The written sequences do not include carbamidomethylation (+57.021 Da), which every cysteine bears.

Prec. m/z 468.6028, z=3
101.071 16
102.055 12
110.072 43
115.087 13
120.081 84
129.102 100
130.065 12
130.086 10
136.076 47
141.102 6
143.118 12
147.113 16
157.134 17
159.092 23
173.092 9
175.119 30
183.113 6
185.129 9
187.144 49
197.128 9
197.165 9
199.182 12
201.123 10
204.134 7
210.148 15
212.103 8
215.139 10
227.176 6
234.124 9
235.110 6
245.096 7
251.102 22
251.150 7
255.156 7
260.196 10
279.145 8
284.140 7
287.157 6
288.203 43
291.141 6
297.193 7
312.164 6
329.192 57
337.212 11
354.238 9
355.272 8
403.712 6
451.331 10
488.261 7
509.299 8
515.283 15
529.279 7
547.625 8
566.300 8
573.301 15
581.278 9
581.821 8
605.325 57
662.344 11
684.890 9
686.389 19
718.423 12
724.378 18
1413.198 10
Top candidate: SKLPM[Oxidation]IITTDLR
How sure: 0.90
Next best: none
PTMs: oxidation on M5
Molecular formula: C61H110N16O19S
Theoretical neutral mass: 1402.7854 Da
Explained intensity: 16%
Backbone bonds with an ion: 5 of 11
Organism: Candida albicans
Order not shown by the fragments: S1-M5, T8-D10
Annotated peaks:
175.119: y1
288.203: y2
605.325: y5
573.301: b5
287.157: b5²⁺
686.389: b6

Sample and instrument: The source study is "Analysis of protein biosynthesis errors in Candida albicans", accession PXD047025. Organism of origin: Candida albicans. The study develops mass spectrometry and bioinformatics pipelines to detect low-level amino acid misincorporation across the Candida albicans proteome. It compares a wild-type strain with an engineered strain that misincorporates leucine at high levels at CUG codons. Each lysate was split into 8 gel fractions, and the fractions were reinjected using exclusion lists. Sample details: strain: T0; genotype: wild type; material: cells; medium: YPD; time: exponential phase (OD 1.0-1.5). Proteins were subjected to digestion with trypsin. The experiment used Q Exactive as its mass spectrometer.